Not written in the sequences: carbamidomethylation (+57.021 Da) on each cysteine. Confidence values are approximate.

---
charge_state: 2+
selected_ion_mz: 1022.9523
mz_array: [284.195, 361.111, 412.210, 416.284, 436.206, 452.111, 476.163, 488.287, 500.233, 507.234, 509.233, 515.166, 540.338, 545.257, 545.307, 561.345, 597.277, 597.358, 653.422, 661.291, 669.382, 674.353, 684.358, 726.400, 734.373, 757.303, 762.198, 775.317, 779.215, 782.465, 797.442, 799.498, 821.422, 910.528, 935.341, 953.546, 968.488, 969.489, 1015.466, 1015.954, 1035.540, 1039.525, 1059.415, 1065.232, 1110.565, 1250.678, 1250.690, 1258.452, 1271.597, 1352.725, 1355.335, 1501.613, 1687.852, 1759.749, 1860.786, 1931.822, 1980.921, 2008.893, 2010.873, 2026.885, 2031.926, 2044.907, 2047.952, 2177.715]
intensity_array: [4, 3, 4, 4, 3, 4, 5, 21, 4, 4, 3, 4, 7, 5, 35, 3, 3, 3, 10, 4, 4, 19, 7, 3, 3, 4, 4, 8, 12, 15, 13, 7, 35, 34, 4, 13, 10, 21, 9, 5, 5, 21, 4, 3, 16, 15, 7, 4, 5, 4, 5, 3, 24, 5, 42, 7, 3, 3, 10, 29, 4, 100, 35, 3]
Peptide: LATGSDDN(deam)CAAFFEGPPFK (prob. 0.95)
Mods: deamidation on N8 | Monoisotopic mass: 2043.8884 Da | Neutral mass: 2043.890 Da | Residues the ladder does not order: G4-D6, D7-N8, P16-K19
Explained peaks: 488.287 = y4, 545.257 = b6, 545.307 = y5, 674.353 = y6, 757.303 = b8-H2O, 775.317 = b8, 821.422 = y7, 935.341 = b9, 968.488 = y8, 1039.525 = y9, 1059.415 = b11-H2O, 1110.565 = y10, 1759.749 = y16, 1860.786 = y17, 1931.822 = y18, 2044.907 = prec

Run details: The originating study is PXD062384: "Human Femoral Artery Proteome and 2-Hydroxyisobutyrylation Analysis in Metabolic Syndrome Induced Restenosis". Organism: Homo sapiens. Cleaved with trypsin. Instrument: timsTOF Pro. Note that fragments of known charge are reported as if singly charged.